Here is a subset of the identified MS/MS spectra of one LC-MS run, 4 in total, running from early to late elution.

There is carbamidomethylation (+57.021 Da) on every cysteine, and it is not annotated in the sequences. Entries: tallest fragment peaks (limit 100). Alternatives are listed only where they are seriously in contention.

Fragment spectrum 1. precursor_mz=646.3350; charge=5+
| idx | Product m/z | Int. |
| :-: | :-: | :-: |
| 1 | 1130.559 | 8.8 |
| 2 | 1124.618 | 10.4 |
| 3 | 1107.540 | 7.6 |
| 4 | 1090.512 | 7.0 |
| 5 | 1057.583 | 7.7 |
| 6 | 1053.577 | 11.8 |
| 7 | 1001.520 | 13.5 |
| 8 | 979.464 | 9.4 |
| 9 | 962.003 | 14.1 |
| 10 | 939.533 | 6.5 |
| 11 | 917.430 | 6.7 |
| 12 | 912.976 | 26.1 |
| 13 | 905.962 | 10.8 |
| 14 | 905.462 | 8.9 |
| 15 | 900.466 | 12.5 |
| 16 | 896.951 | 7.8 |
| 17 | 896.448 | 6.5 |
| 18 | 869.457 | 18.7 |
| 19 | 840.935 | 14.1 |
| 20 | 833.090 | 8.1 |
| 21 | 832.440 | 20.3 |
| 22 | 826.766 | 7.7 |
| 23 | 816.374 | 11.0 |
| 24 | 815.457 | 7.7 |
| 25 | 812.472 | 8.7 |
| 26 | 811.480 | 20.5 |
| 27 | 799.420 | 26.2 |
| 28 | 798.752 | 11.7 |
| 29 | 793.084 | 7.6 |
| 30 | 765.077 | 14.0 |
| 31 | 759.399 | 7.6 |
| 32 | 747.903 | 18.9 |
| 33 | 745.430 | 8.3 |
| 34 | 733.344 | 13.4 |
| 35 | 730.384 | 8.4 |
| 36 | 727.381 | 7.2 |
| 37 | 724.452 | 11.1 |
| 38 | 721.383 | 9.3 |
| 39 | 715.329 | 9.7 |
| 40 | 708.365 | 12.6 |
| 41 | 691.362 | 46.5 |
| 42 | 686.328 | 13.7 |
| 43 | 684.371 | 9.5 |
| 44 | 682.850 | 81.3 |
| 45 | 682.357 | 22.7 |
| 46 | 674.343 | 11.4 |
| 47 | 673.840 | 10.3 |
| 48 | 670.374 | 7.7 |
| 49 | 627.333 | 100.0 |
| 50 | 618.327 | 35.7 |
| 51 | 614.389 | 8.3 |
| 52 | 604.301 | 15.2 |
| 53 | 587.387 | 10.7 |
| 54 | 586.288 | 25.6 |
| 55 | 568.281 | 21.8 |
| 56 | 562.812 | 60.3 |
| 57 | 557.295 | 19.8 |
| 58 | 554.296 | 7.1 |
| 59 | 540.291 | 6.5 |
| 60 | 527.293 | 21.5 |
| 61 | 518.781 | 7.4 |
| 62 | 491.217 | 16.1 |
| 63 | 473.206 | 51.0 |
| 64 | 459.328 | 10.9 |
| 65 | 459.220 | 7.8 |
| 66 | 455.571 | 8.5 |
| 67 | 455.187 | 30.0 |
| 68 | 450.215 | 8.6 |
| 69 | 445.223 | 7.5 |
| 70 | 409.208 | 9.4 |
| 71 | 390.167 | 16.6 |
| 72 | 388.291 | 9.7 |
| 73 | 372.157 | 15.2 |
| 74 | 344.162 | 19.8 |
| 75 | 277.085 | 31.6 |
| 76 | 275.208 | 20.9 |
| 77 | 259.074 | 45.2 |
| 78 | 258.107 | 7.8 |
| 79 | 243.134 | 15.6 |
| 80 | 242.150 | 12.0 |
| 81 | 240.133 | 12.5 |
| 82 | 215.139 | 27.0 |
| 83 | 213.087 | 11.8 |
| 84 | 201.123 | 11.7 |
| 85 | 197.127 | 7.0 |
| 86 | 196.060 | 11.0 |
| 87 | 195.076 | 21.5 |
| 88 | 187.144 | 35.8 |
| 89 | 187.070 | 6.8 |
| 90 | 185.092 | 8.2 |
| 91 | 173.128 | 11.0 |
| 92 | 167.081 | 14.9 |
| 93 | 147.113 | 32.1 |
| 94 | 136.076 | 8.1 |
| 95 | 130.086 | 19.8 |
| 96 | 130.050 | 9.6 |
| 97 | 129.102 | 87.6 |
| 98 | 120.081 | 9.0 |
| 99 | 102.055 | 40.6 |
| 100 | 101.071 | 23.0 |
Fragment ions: 147.113: y1, 275.208: y2, 388.291: y3, 459.328: y4, 587.387: y5, 724.452: y6, 811.480: y7, 939.533: y8, 1053.577: y9, 527.293: y9(2+), 1124.618: y10, 562.812: y10(2+), 627.333: y11(2+), 691.362: y12(2+), 747.903: y13(2+), 840.935: y15(2+), 905.462: y16(2+), 962.003: y17(2+), 684.371: y18(3+), 727.381: y19(3+), 765.077: y20(3+), 798.752: y21(3+), 832.440: y22(3+), 277.085: b2, 390.167: b3, 491.217: b4, 604.301: b5, 733.344: b6, 129.102: y1-H2O, 130.086: y1-NH3, 518.781: y9-NH3(2+), 554.296: y10-NH3(2+), 618.327: y11-H2O(2+), 682.357: y12-H2O(2+), 682.850: y12-NH3(2+), 896.448: y16-H2O(2+), 896.951: y16-NH3(2+), 213.087: b2-CH4SO, 259.074: b2-H2O, 372.157: b3-H2O, 473.206: b4-H2O, 586.288: b5-H2O, 715.329: b6-H2O, 816.374: b7-H2O, 917.430: b8-H2O, 102.055: a1, 187.070: internal EG, 187.144: internal IT-CO, 197.127: internal IT-H2O, 215.139: internal IT, 242.150: internal LQ, 243.134: internal LE, 258.107: internal QE, 101.071: imm Q, 905.962: y16(2+) iso1
Suggested sequence: EM[Oxidation]ITLETTLEKLEGELQEANQSHQALKK
How sure: almost certain, 99%
Runners-up: -
Calculated monoisotopic mass: 3226.6391 Da
Matched intensity: 70%
Bond coverage: 25 of 27

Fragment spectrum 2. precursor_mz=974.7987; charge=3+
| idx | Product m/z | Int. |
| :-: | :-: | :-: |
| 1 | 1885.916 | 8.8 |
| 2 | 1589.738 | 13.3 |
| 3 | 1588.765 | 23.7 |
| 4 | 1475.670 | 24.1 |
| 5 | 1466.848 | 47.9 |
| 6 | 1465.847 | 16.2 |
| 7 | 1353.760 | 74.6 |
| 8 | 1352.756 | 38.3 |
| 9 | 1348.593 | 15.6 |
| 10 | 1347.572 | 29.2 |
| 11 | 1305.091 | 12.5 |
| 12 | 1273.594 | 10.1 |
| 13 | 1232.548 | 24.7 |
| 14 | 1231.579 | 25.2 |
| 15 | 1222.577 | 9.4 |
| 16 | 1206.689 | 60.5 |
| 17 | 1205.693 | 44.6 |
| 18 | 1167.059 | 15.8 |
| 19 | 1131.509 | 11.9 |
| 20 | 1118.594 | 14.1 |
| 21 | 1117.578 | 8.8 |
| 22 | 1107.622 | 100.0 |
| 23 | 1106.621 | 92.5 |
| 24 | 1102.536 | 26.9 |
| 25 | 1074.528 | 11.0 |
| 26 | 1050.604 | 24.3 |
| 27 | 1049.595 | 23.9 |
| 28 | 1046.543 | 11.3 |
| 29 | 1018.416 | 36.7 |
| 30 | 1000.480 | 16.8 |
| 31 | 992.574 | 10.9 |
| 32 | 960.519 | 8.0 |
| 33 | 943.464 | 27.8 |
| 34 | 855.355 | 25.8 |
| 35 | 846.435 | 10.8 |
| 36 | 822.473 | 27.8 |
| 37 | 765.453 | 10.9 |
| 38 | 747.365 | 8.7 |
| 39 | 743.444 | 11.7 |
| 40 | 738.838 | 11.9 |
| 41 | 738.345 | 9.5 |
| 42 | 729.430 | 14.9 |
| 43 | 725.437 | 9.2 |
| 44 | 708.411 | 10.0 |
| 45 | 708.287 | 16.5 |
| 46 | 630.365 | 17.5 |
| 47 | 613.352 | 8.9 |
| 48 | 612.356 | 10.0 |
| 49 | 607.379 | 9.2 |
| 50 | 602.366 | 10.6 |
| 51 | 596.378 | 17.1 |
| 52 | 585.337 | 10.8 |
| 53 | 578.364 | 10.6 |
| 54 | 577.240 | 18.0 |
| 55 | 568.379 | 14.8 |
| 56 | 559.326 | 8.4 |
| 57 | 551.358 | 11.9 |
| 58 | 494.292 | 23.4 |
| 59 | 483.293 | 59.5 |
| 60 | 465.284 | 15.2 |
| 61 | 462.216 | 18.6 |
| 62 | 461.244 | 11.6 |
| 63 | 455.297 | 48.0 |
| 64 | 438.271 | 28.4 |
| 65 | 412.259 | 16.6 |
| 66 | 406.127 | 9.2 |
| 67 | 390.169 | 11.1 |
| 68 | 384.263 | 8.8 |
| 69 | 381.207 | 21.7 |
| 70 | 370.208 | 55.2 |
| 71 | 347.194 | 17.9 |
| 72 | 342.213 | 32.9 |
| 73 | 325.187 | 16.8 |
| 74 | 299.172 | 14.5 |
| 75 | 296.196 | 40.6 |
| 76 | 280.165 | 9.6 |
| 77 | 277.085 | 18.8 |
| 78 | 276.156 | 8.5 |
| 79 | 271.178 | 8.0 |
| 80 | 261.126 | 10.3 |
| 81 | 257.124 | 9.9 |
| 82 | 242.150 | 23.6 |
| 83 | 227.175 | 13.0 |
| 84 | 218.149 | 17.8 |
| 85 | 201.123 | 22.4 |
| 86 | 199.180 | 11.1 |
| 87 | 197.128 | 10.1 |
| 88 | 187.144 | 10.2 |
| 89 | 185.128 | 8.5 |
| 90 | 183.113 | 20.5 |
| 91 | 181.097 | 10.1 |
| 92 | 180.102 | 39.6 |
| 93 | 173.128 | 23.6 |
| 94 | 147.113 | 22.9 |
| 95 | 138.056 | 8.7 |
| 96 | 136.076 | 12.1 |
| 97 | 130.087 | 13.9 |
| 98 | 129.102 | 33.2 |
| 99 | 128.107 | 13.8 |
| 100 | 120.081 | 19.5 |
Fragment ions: 147.113: y1, 276.156: y2, 347.194: y3, 462.216: y4, 577.240: y5, 708.287: y6, 855.355: y7, 1018.416: y8, 1131.509: y9, 1232.548: y10, 1347.572: y11, 1475.670: y12, 738.345: y12(2+), 1588.765: y13, 1885.916: y16, 943.464: y16(2+), 1000.480: y17(2+), 1102.536: y19(2+), 1167.059: y20(2+), 1231.579: y21(2+), 1305.091: y22(2+), 201.123: b2, 461.244: b4, 129.102: y1-H2O, 130.087: y1-NH3, 183.113: b2-H2O, 296.196: b3-H2O, 1222.577: b21-NH3(2+), 173.128: a2, 390.169: internal LM[Oxidation]E, 406.127: internal M[Oxidation]EE, 120.081: imm F, 136.076: imm Y
Suggested sequence: VTLM[Oxidation]EEGFNPTVIKDTLYFMDDAEK
How sure: almost certain, 99%
Runners-up: -
Calculated monoisotopic mass: 2921.3715 Da
Matched intensity: 31%
Bond coverage: 20 of 24
Another precursor seems to contribute: IAGAGLLFVGGGIGGTILYAK, 2+, precursor 974.57. Ions: 185.128: b2, 218.149: y2, 242.150: b3, 370.208: b5, 483.293: b6, 596.378: b7, 607.379: y5, 743.444: b8, 765.453: y7, 822.473: y8, 992.574: y10, 1049.595: y11, 1106.621: y12, 1205.693: y13, 1352.756: y14, 1465.847: y15

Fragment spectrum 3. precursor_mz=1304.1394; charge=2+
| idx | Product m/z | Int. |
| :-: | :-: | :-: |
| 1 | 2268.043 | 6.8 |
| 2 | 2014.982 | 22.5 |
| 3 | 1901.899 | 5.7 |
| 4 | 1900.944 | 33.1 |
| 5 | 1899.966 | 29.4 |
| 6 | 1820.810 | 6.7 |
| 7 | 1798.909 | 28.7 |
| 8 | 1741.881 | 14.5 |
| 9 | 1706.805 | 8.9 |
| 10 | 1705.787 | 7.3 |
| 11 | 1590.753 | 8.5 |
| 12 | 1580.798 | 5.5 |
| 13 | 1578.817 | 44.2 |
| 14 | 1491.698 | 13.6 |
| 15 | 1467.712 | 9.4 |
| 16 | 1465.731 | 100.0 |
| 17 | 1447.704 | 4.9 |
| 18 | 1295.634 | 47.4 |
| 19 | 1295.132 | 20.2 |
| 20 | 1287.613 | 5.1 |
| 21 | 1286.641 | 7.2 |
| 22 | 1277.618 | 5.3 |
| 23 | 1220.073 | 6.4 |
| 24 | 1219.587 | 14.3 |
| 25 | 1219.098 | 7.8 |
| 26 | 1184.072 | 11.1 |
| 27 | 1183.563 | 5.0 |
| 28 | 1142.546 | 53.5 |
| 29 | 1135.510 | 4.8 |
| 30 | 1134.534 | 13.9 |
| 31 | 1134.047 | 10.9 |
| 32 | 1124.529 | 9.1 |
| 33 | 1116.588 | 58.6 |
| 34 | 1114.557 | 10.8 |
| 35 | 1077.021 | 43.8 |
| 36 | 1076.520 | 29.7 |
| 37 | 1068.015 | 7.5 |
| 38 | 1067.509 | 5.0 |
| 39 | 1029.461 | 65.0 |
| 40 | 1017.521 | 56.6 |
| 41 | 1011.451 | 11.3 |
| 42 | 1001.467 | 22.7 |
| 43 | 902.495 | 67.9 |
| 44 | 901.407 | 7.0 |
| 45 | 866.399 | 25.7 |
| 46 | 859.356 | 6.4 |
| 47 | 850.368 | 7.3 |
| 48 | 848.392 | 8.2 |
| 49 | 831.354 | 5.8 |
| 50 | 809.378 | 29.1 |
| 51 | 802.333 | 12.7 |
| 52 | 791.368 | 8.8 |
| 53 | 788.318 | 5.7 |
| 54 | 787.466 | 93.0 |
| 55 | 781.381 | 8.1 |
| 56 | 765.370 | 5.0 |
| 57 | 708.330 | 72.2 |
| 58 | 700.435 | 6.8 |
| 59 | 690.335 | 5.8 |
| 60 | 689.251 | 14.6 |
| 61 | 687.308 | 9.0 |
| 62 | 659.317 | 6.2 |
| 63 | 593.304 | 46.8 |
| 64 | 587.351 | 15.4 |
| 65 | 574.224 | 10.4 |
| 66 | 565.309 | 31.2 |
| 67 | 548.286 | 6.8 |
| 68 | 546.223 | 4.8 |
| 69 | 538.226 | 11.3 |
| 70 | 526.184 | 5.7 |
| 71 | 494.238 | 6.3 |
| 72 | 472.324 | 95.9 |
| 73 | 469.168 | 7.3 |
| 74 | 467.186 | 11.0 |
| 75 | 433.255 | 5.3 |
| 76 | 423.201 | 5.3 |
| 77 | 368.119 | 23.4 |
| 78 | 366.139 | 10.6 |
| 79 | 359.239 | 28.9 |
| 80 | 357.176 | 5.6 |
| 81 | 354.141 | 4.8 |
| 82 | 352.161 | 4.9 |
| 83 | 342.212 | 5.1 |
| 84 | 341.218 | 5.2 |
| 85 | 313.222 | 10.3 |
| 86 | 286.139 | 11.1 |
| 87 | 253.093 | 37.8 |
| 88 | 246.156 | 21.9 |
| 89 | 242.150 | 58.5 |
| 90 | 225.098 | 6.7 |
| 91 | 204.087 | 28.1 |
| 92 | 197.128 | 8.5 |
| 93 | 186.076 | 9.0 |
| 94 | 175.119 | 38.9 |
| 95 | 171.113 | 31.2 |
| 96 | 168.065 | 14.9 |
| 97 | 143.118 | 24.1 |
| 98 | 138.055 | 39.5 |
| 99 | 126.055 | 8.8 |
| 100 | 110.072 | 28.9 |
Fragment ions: 175.119: y1, 246.156: y2, 359.239: y3, 472.324: y4, 587.351: y5, 700.435: y6, 787.466: y7, 902.495: y8, 1017.521: y9, 1116.588: y10, 1465.731: y12, 1578.817: y13, 1741.881: y14, 1798.909: y15, 2014.982: y17, 1076.520: y18(2+), 1183.563: y20(2+), 171.113: b2, 242.150: b3, 341.218: b4, 593.304: b6, 708.330: b7, 809.378: b8, 866.399: b9, 1029.461: b10, 1142.546: b11, 1491.698: b13, 1590.753: b14, 1705.787: b15, 1820.810: b16, 342.212: y3-NH3, 1067.509: y18-H2O(2+), 1068.015: y18-NH3(2+), 791.368: b8-H2O, 848.392: b9-H2O, 1011.451: b10-H2O, 1124.529: b11-H2O, 143.118: a2, 313.222: a4, 565.309: a6, 781.381: a8, 1001.467: a10, 1114.557: a11, 1295.132: parent-H2O(2+), 1295.634: parent-NH3(2+), 225.098: internal DH-CO, 253.093: internal DH, 286.139: internal AVD, 352.161: internal VDH, 354.141: internal HDT, 368.119: internal DHD, 423.201: internal AVDH, 467.186: internal VDHD, 469.168: internal DHDT, 110.072: imm H, 1077.021: y18(2+) iso1, 1184.072: y20(2+) iso1
Suggested sequence: GLAVDHDTGYIYWVDDSLDIIAR
How sure: almost certain, 99%
Runners-up: -
Calculated monoisotopic mass: 2606.2653 Da
Matched intensity: 78%
Bond coverage: 20 of 22

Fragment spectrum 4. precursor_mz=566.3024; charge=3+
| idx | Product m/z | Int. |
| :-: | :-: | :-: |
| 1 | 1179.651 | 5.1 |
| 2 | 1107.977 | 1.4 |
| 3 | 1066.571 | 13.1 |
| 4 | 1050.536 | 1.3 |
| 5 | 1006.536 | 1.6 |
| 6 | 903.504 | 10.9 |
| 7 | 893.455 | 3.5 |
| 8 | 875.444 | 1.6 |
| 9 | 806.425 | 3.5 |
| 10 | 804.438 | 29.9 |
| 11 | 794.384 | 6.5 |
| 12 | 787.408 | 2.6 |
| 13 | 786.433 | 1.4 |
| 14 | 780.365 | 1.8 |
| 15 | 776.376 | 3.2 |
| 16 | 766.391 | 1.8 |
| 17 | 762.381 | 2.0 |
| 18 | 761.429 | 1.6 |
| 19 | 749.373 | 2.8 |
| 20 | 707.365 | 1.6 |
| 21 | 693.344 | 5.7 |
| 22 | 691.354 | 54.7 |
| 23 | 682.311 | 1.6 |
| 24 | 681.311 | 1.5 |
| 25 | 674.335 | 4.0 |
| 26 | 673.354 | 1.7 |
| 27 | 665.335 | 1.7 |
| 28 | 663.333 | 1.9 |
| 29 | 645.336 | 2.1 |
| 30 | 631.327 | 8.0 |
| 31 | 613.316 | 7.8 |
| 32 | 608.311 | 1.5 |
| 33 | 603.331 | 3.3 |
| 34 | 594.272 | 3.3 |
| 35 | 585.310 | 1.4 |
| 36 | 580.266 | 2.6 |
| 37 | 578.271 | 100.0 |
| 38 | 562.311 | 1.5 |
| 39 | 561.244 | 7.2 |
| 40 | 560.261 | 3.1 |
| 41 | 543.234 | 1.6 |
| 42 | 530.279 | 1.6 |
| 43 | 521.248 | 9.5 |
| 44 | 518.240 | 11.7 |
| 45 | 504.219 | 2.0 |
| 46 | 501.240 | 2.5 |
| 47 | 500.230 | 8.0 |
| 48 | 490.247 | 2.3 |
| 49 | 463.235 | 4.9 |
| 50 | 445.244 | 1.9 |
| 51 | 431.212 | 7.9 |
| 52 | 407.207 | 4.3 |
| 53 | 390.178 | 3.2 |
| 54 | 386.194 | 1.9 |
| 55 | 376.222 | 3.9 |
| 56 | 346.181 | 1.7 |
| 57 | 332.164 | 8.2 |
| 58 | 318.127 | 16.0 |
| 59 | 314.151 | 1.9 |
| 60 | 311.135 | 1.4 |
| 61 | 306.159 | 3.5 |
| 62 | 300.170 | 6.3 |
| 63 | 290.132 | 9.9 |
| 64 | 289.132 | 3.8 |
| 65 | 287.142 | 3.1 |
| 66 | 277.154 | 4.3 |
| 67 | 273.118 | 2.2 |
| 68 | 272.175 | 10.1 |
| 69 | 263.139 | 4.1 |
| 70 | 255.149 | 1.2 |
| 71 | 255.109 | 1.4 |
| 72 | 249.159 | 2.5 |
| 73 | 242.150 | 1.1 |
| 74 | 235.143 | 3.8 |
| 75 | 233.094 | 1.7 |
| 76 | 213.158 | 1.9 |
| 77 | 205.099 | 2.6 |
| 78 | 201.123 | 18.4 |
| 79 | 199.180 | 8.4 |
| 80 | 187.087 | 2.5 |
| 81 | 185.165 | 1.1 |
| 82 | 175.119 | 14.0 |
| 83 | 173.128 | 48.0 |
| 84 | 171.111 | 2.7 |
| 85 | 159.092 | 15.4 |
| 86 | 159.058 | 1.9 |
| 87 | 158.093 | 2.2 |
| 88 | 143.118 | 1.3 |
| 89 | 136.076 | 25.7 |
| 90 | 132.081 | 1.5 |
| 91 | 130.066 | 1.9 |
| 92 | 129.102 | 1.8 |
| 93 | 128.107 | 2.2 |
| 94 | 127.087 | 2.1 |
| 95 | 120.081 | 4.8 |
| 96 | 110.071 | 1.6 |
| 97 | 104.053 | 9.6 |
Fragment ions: 175.119: y1, 306.159: y2, 407.207: y3, 521.248: y4, 578.271: y5, 691.354: y6, 346.181: y6(2+), 804.438: y7, 903.504: y8, 1066.571: y9, 1179.651: y10, 201.123: b2, 332.164: b3, 518.240: b4, 631.327: b5, 794.384: b6, 893.455: b7, 1006.536: b8, 158.093: y1-NH3, 289.132: y2-NH3, 390.178: y3-NH3, 504.219: y4-NH3, 560.261: y5-H2O, 561.244: y5-NH3, 786.433: y7-H2O, 787.408: y7-NH3, 314.151: b3-H2O, 500.230: b4-H2O, 613.316: b5-H2O, 776.376: b6-H2O, 875.444: b7-H2O, 173.128: a2, 490.247: a4, 603.331: a5, 766.391: a6, 143.118: internal IG-CO, 171.111: internal IG, 185.165: internal VL-CO, 205.099: internal TM-CO, 213.158: internal VL, 233.094: internal TM, 235.143: internal YV-CO, 249.159: internal IY-CO, 255.109: internal GNT-H2O, 263.139: internal YV, 272.175: internal WI-CO, 273.118: internal GNT, 277.154: internal IY, 290.132: internal MW-CO, 300.170: internal WI, 318.127: internal MW, 376.222: internal IYV, 431.212: internal LMW, 463.235: internal WIY, 594.272: internal MWIY, 104.053: imm M, 136.076: imm Y, 159.092: imm W
Suggested sequence: SLMWIYVLIGNTMR
How sure: almost certain, 99%
Runners-up: -
Calculated monoisotopic mass: 1695.8841 Da
Matched intensity: 86%
Bond coverage: 12 of 13

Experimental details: Derived from Mus musculus. Sample conditions: genotype: wild type; material: kidney; extract: integral membrane fraction (carbonate-extracted); time: adult. The proteins had been digested by trypsin.